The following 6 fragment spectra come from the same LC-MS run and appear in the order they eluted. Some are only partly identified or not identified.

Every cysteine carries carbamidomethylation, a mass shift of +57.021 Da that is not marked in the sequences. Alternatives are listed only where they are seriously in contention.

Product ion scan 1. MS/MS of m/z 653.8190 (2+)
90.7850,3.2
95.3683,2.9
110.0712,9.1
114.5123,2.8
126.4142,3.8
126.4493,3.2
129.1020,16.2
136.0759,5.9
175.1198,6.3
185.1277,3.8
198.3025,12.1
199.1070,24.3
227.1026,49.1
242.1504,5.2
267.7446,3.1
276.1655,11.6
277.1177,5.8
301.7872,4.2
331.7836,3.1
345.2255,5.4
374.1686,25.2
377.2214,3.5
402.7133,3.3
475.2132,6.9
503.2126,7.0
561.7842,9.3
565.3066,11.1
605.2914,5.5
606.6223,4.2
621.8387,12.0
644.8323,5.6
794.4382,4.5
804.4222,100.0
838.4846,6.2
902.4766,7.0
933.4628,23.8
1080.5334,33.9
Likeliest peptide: PEFEPSKSETR
Posterior probability: 99%
Modifications: none; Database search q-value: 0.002; Residues whose order the peaks leave open: P5-E9
Ions assigned:
90.7850,3.2 [?]
95.3683,2.9 [?]
110.0712,9.1 [?]
114.5123,2.8 [?]
126.4142,3.8 [?]
126.4493,3.2 [?]
129.1020,16.2 [?]
136.0759,5.9 [?]
175.1198,6.3 [y1]
185.1277,3.8 [?]
198.3025,12.1 [?]
199.1070,24.3 [a2]
227.1026,49.1 [b2]
242.1504,5.2 [?]
267.7446,3.1 [?]
276.1655,11.6 [y2]
277.1177,5.8 [internal-EF]
301.7872,4.2 [?]
331.7836,3.1 [?]
345.2255,5.4 [?]
374.1686,25.2 [b3]
377.2214,3.5 [?]
402.7133,3.3 [y7(2+)]
475.2132,6.9 [y4-NH3]
503.2126,7.0 [b4]
561.7842,9.3 [?]
565.3066,11.1 [?]
605.2914,5.5 [y10(2+)]
606.6223,4.2 [?]
621.8387,12.0 [?]
644.8323,5.6 [?]
794.4382,4.5 [?]
804.4222,100.0 [y7]
838.4846,6.2 [?]
902.4766,7.0 [?]
933.4628,23.8 [y8]
1080.5334,33.9 [y9]

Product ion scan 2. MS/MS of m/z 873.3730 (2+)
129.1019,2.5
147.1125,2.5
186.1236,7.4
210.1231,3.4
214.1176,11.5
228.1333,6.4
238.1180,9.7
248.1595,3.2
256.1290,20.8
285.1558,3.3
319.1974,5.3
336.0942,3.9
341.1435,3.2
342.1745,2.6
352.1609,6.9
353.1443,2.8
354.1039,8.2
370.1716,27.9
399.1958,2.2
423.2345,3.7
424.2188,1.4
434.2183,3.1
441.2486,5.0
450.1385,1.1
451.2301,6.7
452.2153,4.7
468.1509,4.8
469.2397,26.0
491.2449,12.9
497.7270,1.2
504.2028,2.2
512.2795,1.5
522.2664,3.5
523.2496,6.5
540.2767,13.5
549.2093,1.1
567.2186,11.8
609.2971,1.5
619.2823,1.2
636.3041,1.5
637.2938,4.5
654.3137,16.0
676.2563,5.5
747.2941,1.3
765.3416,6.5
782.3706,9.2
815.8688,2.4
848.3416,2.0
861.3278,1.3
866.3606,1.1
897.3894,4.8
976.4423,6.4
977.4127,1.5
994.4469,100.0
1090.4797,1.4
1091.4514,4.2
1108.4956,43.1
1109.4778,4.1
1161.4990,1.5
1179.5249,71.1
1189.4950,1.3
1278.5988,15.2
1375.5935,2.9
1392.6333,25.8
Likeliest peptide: SS[Phospho]VNVANPDQYGDATK
Posterior probability: 60%
Could also be: S[Phospho]SVNVANPDQYGDATK [40%]
Same sequence; the site is what is uncertain.
Ions assigned, assuming the first:
129.1019,2.5 [y1-H2O]
147.1125,2.5 [y1]
186.1236,7.4 [internal-VN-CO]
210.1231,3.4 [?]
214.1176,11.5 [internal-VN]
228.1333,6.4 [?]
238.1180,9.7 [?]
248.1595,3.2 [y2]
256.1290,20.8 [b3-H3PO4]
285.1558,3.3 [internal-NVA]
319.1974,5.3 [y3]
336.0942,3.9 [b3-H2O]
341.1435,3.2 [internal-PDQ]
342.1745,2.6 [?]
352.1609,6.9 [?]
353.1443,2.8 [?]
354.1039,8.2 [b3]
370.1716,27.9 [b4-H3PO4]
399.1958,2.2 [internal-NVAN]
423.2345,3.7 [?]
424.2188,1.4 [?]
434.2183,3.1 [y4]
441.2486,5.0 [?]
450.1385,1.1 [b4-H2O]
451.2301,6.7 [?]
452.2153,4.7 [?]
468.1509,4.8 [b4]
469.2397,26.0 [b5-H3PO4]
491.2449,12.9 [y5]
497.7270,1.2 [y9(2+)]
504.2028,2.2 [?]
512.2795,1.5 [?]
522.2664,3.5 [?]
523.2496,6.5 [?]
540.2767,13.5 [b6-H3PO4]
549.2093,1.1 [b5-H2O]
567.2186,11.8 [b5]
609.2971,1.5 [?]
619.2823,1.2 [?]
636.3041,1.5 [y6-H2O]
637.2938,4.5 [y6-NH3]
654.3137,16.0 [y6]
676.2563,5.5 [internal-PDQYGD]
747.2941,1.3 [?]
765.3416,6.5 [y7-NH3]
782.3706,9.2 [y7]
815.8688,2.4 [?]
848.3416,2.0 [?]
861.3278,1.3 [?]
866.3606,1.1 [?]
897.3894,4.8 [y8]
976.4423,6.4 [y9-H2O]
977.4127,1.5 [y9-NH3]
994.4469,100.0 [y9]
1090.4797,1.4 [y10-H2O]
1091.4514,4.2 [y10-NH3]
1108.4956,43.1 [y10]
1109.4778,4.1 [?]
1161.4990,1.5 [y11-H2O]
1179.5249,71.1 [y11]
1189.4950,1.3 [?]
1278.5988,15.2 [y12]
1375.5935,2.9 [y13-NH3]
1392.6333,25.8 [y13]

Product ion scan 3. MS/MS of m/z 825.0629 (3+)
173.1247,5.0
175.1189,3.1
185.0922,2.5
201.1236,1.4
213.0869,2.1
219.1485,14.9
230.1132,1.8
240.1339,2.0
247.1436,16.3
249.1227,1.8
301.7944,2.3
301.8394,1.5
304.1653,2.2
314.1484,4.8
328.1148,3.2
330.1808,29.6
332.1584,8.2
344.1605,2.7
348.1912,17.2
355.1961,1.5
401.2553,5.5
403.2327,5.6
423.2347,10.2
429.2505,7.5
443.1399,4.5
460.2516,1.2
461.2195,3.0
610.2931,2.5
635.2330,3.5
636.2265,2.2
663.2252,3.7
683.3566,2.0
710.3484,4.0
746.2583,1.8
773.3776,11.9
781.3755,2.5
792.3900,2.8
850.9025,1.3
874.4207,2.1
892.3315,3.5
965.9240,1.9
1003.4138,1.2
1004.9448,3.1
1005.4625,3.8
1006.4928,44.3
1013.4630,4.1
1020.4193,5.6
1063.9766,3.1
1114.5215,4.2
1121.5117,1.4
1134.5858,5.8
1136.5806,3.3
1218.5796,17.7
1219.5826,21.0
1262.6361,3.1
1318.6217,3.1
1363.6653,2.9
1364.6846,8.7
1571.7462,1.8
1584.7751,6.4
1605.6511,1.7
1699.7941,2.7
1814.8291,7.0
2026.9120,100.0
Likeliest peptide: VFTVPDDDGYTQKPQATADFTR as its M+1 isotope
Posterior probability: 99%
Modifications: none; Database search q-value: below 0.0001; Residues whose order the peaks leave open: V1-F2, P5-D8, G9-T11, P14-Q15, T17-D19, F20-T21
Ions assigned:
173.1247,5.0 [?]
175.1189,3.1 [y1]
185.0922,2.5 [?]
201.1236,1.4 [?]
213.0869,2.1 [?]
219.1485,14.9 [a2]
230.1132,1.8 [?]
240.1339,2.0 [?]
247.1436,16.3 [b2]
249.1227,1.8 [?]
301.7944,2.3 [?]
301.8394,1.5 [?]
304.1653,2.2 [?]
314.1484,4.8 [?]
328.1148,3.2 [internal-PDD]
330.1808,29.6 [b3-H2O]
332.1584,8.2 [?]
344.1605,2.7 [?]
348.1912,17.2 [b3]
355.1961,1.5 [?]
401.2553,5.5 [?]
403.2327,5.6 [?]
423.2347,10.2 [y3]
429.2505,7.5 [b4-H2O]
443.1399,4.5 [internal-PDDD]
460.2516,1.2 [?]
461.2195,3.0 [?]
610.2931,2.5 [?]
635.2330,3.5 [?]
636.2265,2.2 [?]
663.2252,3.7 [internal-PDDDGY]
683.3566,2.0 [?]
710.3484,4.0 [y6]
746.2583,1.8 [?]
773.3776,11.9 [?]
781.3755,2.5 [y7]
792.3900,2.8 [y14(2+)]
850.9025,1.3 [?]
874.4207,2.1 [?]
892.3315,3.5 [?]
965.9240,1.9 [?]
1003.4138,1.2 [?]
1004.9448,3.1 [y18-NH3(2+)]
1005.4625,3.8 [?]
1006.4928,44.3 [y9]
1013.4630,4.1 [y18(2+)]
1020.4193,5.6 [?]
1063.9766,3.1 [?]
1114.5215,4.2 [?]
1121.5117,1.4 [?]
1134.5858,5.8 [y10]
1136.5806,3.3 [?]
1218.5796,17.7 [?]
1219.5826,21.0 [?]
1262.6361,3.1 [y11]
1318.6217,3.1 [?]
1363.6653,2.9 [?]
1364.6846,8.7 [?]
1571.7462,1.8 [?]
1584.7751,6.4 [?]
1605.6511,1.7 [?]
1699.7941,2.7 [?]
1814.8291,7.0 [?]
2026.9120,100.0 [?]

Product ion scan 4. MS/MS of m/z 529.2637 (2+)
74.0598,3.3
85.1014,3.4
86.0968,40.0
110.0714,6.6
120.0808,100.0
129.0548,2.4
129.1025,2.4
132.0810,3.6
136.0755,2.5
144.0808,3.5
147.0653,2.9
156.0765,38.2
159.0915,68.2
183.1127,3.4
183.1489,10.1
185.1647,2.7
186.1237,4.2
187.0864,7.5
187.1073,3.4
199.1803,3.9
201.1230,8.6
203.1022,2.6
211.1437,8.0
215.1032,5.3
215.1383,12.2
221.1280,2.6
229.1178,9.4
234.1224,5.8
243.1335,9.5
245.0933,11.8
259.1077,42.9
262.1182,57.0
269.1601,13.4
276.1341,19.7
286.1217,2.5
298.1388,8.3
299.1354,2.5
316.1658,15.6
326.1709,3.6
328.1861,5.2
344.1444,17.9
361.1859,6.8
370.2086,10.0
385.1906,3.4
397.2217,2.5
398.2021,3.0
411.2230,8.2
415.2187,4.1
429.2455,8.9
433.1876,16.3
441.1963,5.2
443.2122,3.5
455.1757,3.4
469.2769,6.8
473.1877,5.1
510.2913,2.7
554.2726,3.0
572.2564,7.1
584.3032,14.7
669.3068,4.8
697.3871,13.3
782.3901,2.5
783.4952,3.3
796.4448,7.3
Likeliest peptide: VEDVEPIWA
Posterior probability: 80%
Ions assigned:
74.0598,3.3 [?]
85.1014,3.4 [?]
86.0968,40.0 [imm(L/I)]
110.0714,6.6 [?]
120.0808,100.0 [?]
129.0548,2.4 [?]
129.1025,2.4 [?]
132.0810,3.6 [?]
136.0755,2.5 [?]
144.0808,3.5 [?]
147.0653,2.9 [?]
156.0765,38.2 [?]
159.0915,68.2 [imm(W)]
183.1127,3.4 [?]
183.1489,10.1 [?]
185.1647,2.7 [?]
186.1237,4.2 [?]
187.0864,7.5 [?]
187.1073,3.4 [?]
199.1803,3.9 [?]
201.1230,8.6 [a2]
203.1022,2.6 [?]
211.1437,8.0 [?]
215.1032,5.3 [?]
215.1383,12.2 [?]
221.1280,2.6 [?]
229.1178,9.4 [b2]
234.1224,5.8 [?]
243.1335,9.5 [?]
245.0933,11.8 [?]
259.1077,42.9 [?]
262.1182,57.0 [?]
269.1601,13.4 [?]
276.1341,19.7 [y2]
286.1217,2.5 [?]
298.1388,8.3 [?]
299.1354,2.5 [?]
316.1658,15.6 [?]
326.1709,3.6 [internal-VEP]
328.1861,5.2 [?]
344.1444,17.9 [b3]
361.1859,6.8 [?]
370.2086,10.0 [?]
385.1906,3.4 [?]
397.2217,2.5 [internal-PIW]
398.2021,3.0 [?]
411.2230,8.2 [?]
415.2187,4.1 [a4]
429.2455,8.9 [?]
433.1876,16.3 [?]
441.1963,5.2 [internal-DVEP]
443.2122,3.5 [b4]
455.1757,3.4 [?]
469.2769,6.8 [?]
473.1877,5.1 [internal-EDVE]
510.2913,2.7 [?]
554.2726,3.0 [?]
572.2564,7.1 [b5]
584.3032,14.7 [?]
669.3068,4.8 [b6]
697.3871,13.3 [?]
782.3901,2.5 [b7]
783.4952,3.3 [?]
796.4448,7.3 [?]

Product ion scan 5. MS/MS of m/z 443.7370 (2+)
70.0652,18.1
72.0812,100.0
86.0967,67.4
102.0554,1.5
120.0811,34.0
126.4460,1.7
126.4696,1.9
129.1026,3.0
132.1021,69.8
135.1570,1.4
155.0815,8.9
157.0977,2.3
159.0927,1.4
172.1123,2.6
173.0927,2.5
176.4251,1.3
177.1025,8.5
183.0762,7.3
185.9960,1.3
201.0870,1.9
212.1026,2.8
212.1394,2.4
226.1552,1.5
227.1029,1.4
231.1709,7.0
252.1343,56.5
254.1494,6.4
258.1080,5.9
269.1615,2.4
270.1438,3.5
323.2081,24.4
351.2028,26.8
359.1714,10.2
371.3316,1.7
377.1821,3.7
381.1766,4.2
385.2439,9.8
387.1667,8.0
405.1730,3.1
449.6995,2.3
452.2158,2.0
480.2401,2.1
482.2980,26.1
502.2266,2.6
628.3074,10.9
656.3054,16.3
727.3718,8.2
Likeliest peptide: EAGFPPGVL
Posterior probability: 50%
Could also be: EAGFPPGVI [50%]
I/L variants: identical fragment masses.
Ions assigned, assuming the first:
70.0652,18.1 [imm(P)]
72.0812,100.0 [imm(V)]
86.0967,67.4 [imm(L/I)]
102.0554,1.5 [a1]
120.0811,34.0 [imm(F)]
126.4460,1.7 [?]
126.4696,1.9 [?]
129.1026,3.0 [internal-GV-CO]
132.1021,69.8 [y1]
135.1570,1.4 [?]
155.0815,8.9 [internal-PG]
157.0977,2.3 [internal-GV]
159.0927,1.4 [?]
172.1123,2.6 [?]
173.0927,2.5 [a2]
176.4251,1.3 [?]
177.1025,8.5 [?]
183.0762,7.3 [b2-H2O]
185.9960,1.3 [?]
201.0870,1.9 [b2]
212.1026,2.8 [?]
212.1394,2.4 [?]
226.1552,1.5 [?]
227.1029,1.4 [?]
231.1709,7.0 [y2]
252.1343,56.5 [internal-PPG]
254.1494,6.4 [internal-PGV]
258.1080,5.9 [b3]
269.1615,2.4 [?]
270.1438,3.5 [?]
323.2081,24.4 [?]
351.2028,26.8 [internal-PPGV]
359.1714,10.2 [?]
371.3316,1.7 [?]
377.1821,3.7 [a4]
381.1766,4.2 [?]
385.2439,9.8 [y4]
387.1667,8.0 [b4-H2O]
405.1730,3.1 [b4]
449.6995,2.3 [?]
452.2158,2.0 [?]
480.2401,2.1 [?]
482.2980,26.1 [y5]
502.2266,2.6 [b5]
628.3074,10.9 [a7]
656.3054,16.3 [b7]
727.3718,8.2 [?]

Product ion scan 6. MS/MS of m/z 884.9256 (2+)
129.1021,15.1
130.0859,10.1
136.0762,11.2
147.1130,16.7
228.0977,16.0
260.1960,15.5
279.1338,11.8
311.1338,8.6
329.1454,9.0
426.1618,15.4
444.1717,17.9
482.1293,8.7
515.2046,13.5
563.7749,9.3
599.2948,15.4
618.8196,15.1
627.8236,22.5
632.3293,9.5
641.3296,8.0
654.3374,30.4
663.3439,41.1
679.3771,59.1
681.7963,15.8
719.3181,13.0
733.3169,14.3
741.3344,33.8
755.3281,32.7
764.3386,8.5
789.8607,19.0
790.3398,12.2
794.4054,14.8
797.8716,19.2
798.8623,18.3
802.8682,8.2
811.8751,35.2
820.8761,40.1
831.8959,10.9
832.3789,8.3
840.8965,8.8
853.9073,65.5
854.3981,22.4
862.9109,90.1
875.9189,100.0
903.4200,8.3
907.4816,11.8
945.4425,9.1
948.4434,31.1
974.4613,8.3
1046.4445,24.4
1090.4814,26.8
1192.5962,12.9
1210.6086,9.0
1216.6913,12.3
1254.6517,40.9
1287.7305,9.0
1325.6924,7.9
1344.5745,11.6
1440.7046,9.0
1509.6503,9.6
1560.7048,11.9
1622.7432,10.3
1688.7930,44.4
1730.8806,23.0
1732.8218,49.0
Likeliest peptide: ANT[Phospho]DAPIVLDGGTGFLK
Posterior probability: 40%
Ions assigned:
129.1021,15.1 [y1-H2O]
130.0859,10.1 [y1-NH3]
136.0762,11.2 [?]
147.1130,16.7 [y1]
228.0977,16.0 [?]
260.1960,15.5 [y2]
279.1338,11.8 [?]
311.1338,8.6 [?]
329.1454,9.0 [?]
426.1618,15.4 [?]
444.1717,17.9 [?]
482.1293,8.7 [b4]
515.2046,13.5 [?]
563.7749,9.3 [?]
599.2948,15.4 [?]
618.8196,15.1 [?]
627.8236,22.5 [?]
632.3293,9.5 [?]
641.3296,8.0 [?]
654.3374,30.4 [?]
663.3439,41.1 [?]
679.3771,59.1 [y7]
681.7963,15.8 [?]
719.3181,13.0 [?]
733.3169,14.3 [?]
741.3344,33.8 [?]
755.3281,32.7 [?]
764.3386,8.5 [?]
789.8607,19.0 [?]
790.3398,12.2 [?]
794.4054,14.8 [y8]
797.8716,19.2 [?]
798.8623,18.3 [?]
802.8682,8.2 [?]
811.8751,35.2 [?]
820.8761,40.1 [?]
831.8959,10.9 [?]
832.3789,8.3 [?]
840.8965,8.8 [y16-NH3(2+)]
853.9073,65.5 [?]
854.3981,22.4 [?]
862.9109,90.1 [?]
875.9189,100.0 [parent-H2O(2+)]
903.4200,8.3 [?]
907.4816,11.8 [y9]
945.4425,9.1 [?]
948.4434,31.1 [?]
974.4613,8.3 [?]
1046.4445,24.4 [?]
1090.4814,26.8 [b10]
1192.5962,12.9 [?]
1210.6086,9.0 [?]
1216.6913,12.3 [y12]
1254.6517,40.9 [?]
1287.7305,9.0 [y13]
1325.6924,7.9 [?]
1344.5745,11.6 [b14-H2O]
1440.7046,9.0 [?]
1509.6503,9.6 [b15]
1560.7048,11.9 [?]
1622.7432,10.3 [b16]
1688.7930,44.4 [?]
1730.8806,23.0 [?]
1732.8218,49.0 [?]

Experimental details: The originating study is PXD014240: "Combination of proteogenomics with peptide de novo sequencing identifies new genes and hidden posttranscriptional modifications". Taxonomy: Sordaria macrospora. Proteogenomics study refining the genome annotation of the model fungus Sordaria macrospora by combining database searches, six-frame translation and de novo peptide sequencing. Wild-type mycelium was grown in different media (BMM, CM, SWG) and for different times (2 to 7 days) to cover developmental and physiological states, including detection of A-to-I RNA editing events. Experimental condition: strain: R19027 (wild type); genotype: wild type; genome: PRJNA391581; material: mycelium; time: 7 days; medium: BMM liquid medium; method: trypsin digestion, pH 8. Digestion enzyme: trypsin.